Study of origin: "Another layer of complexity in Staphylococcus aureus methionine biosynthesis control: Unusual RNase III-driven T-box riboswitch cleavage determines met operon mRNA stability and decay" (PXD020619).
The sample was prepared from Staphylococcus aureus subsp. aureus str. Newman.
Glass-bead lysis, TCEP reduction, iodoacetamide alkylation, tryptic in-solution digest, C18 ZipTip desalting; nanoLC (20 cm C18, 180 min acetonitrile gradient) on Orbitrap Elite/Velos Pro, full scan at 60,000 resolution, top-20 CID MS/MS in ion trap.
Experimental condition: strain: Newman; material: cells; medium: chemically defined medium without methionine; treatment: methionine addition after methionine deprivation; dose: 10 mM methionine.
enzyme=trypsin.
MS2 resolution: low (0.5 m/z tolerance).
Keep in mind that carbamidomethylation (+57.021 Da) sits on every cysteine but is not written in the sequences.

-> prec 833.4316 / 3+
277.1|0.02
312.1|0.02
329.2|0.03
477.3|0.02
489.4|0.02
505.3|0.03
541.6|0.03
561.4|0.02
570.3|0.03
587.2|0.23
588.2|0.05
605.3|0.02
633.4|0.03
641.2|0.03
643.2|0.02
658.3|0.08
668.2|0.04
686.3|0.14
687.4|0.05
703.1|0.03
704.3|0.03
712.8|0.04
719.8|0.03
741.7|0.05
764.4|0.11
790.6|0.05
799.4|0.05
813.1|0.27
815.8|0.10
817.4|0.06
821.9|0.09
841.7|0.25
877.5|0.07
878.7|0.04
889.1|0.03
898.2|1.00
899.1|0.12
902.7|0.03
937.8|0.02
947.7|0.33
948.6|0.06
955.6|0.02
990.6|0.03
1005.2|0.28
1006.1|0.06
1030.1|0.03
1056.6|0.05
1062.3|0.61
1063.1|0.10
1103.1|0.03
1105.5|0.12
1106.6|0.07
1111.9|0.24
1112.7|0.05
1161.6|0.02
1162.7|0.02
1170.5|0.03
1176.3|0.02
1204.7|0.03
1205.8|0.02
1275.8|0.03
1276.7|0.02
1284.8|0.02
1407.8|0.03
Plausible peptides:
1) EFVNDVLGPQDDITKFEYLKK	near certain, 99%
Mods: none; Elemental formula: C115H176N26O36; Monoisotopic mass: 2497.2741 Da; Source protein: L-threonine dehydratase biosynthetic IlvA (ilvA, Q99SJ1); Species: Staphylococcus aureus; Stretches of unproven order: E1-F2, Q10-D11, D12-I13, K15-K21
Interpreted peaks: 955.6 = y7 | 1056.6 = y8 | 1284.8 = y10 | 643.2 = y10(2+) | 764.4 = y12(2+) | 813.1 = y13(2+) | 841.7 = y14(2+) | 898.2 = y15(2+) | 947.7 = y16(2+) | 1005.2 = y17(2+) | 1062.3 = y18(2+) | 1111.9 = y19(2+) | 277.1 = b2 | 605.3 = b5 | 704.3 = b6 | 817.4 = b7 | 587.2 = b5-H2O | 686.3 = b6-H2O | 799.4 = b7-H2O | 687.4 = b6-H2O+i